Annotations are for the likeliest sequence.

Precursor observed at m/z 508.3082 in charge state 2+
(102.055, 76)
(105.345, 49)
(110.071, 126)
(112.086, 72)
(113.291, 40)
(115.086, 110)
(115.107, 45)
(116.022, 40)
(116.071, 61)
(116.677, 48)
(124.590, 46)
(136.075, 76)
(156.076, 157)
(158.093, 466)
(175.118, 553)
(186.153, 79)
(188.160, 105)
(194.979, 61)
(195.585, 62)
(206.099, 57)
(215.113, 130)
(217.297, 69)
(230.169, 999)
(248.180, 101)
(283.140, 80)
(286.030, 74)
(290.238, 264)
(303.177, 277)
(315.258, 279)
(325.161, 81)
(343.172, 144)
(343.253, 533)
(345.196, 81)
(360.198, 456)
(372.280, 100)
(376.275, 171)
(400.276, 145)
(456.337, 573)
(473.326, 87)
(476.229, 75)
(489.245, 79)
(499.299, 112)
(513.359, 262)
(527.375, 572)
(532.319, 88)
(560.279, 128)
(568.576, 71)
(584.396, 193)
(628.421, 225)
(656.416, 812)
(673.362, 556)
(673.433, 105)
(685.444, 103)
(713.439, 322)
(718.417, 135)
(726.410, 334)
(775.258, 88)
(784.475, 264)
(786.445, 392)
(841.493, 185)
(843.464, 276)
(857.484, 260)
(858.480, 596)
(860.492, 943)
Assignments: 175.118 y1 +R | 360.198 y3 +QG | 489.245 y4 +E | 560.279 y5 +A | 673.362 y6 +L | 343.253 b1 +[+229.1629]-L | 456.337 b2 +L | 527.375 b3 +A | 656.416 b4 +E | 784.475 b5 +Q | 841.493 b6 +G | 158.093 y1-NH3 | 215.113 y2-NH3 | 343.172 y3-NH3 | 315.258 a1 | 628.421 a4 | 499.299 prec-H2O^2 | 102.055 immonium E | 112.086 immonium R-NH3 | 230.169 tag ion
Proposed peptides:
  [+229.1629]-LLAEQGR	confident
PTMs: a TMT 6/10/11-plex tag on the N-terminus
Chemical formula: C41[13C]4H79N12[15N]O13
Error: -0.6 ppm
Intensity explained: 51%
Backbone bonds with an ion: 6 of 6
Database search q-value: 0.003
Protein: Nuclear mitotic apparatus protein 1 (NUMA1, A0A8I3N6X9)
Precursor neutral mass: 1014.602 Da

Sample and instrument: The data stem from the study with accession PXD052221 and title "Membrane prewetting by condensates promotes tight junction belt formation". The sample originates from Canis lupus familiaris. Recorded for this sample: strain: MDCK-II. The digest was prepared with trypsin. Data were collected on Orbitrap Fusion Lumos.